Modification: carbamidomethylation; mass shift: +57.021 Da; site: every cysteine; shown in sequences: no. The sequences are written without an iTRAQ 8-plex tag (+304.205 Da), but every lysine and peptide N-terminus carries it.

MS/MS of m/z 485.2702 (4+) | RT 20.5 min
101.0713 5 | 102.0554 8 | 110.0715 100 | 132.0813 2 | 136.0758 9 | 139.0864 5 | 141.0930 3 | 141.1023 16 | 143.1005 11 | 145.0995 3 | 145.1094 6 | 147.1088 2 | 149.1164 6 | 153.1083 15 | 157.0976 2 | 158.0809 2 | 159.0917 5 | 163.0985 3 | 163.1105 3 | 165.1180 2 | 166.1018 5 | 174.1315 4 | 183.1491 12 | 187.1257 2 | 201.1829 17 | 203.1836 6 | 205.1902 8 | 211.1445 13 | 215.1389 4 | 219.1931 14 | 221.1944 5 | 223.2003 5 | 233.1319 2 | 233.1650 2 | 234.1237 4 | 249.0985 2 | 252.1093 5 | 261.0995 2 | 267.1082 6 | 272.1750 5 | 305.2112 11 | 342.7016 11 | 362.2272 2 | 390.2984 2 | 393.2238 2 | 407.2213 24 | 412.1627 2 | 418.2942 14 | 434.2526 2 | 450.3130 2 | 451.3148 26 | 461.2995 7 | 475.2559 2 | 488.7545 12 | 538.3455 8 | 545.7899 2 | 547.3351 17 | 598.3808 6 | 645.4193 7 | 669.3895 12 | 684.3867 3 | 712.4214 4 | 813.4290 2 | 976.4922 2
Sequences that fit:
* LEHEYIHNFK, 99%
Chemical formula: C76[13C]14H136N22[15N]2O23; Theoretical neutral mass: 1937.0621 Da; Share of listed intensity explained: 51%; Bonds covered: 8 of 9; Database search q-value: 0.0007; Neutral mass: 1937.052 Da
Annotation: [(102.0554, "imm E"), (110.0715, "imm H"), (136.0758, "imm Y"), (249.0985, "int(EH-H2O)"), (252.1093, "int(HN)"), (267.1082, "int(EH)"), (305.2112, "cleaved tag"), (342.7016, "b3++"), (390.2984, "a1"), (407.2213, "b4++"), (418.2942, "b1"), (451.3148, "y1"), (488.7545, "b5++"), (547.3351, "b2"), (598.3808, "y2"), (684.3867, "b3"), (712.4214, "y3"), (813.4290, "b4"), (976.4922, "b5")]

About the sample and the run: The protein sample was treated with trypsin for digestion. Instrument = Q Exactive.